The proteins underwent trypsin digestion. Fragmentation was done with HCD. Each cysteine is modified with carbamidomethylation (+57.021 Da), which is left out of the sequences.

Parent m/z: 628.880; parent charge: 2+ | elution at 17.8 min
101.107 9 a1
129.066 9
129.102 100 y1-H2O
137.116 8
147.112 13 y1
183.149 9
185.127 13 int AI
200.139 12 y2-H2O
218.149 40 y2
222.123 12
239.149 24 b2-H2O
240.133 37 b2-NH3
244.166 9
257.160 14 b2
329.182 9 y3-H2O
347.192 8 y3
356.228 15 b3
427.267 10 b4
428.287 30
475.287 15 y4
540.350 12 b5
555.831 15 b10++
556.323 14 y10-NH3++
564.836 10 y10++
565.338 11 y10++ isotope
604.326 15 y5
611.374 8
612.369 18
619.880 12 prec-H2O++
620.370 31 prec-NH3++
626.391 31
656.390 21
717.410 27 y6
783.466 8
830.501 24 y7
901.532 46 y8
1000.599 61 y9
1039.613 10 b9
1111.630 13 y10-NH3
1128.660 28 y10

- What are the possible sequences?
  {"KQVAIIEKEAK": "99%"}